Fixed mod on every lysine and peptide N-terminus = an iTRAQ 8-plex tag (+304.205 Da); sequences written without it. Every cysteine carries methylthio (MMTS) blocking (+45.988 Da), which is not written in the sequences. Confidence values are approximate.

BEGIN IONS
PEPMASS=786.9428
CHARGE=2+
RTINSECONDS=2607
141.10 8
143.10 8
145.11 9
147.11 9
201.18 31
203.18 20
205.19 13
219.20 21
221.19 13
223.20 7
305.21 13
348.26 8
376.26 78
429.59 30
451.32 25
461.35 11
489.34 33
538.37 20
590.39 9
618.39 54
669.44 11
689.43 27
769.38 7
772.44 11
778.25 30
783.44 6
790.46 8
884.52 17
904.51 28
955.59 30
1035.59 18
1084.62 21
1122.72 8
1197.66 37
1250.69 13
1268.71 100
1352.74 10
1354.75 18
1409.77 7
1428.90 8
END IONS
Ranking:
1) ALEATNMSK, probability 0.99
Backbone bonds with an ion: 8 of 8; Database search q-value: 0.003; Stretches of unproven order: none
Fragment ions:
- 451.32: y1+
- 538.37: y2+
- 669.44: y3+
- 783.44: y4+
- 884.52: y5+
- 955.59: y6+
- 1084.62: y7+
- 1197.66: y8+
- 376.26: b1+
- 489.34: b2+
- 618.39: b3+
- 689.43: b4+
- 790.46: b5+
- 904.51: b6+
- 1035.59: b7+
- 1122.72: b8+
- 772.44: b5-H2O+
- 348.26: a1+
- 461.35: a2+
- 590.39: a3+
- 778.25: parent-H2O++

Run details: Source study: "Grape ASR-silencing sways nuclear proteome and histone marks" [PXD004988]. The specimen is from Vitis vinifera. Sample details: strain: 41B embryogenic cell line; material: nuclei of embryogenic suspension cells; medium: half-strength MS medium with glycerol, maltose and naphthoxyacetic acid; extract: NaCl fraction (nucleosolic proteins); itraq mix: wild type (4 channels) and VvMSA-RNAi (4 channels). Proteins were proteolysed with trypsin. MS used: LTQ Orbitrap Velos. Fragment masses are of low resolution, good to about 0.5 m/z.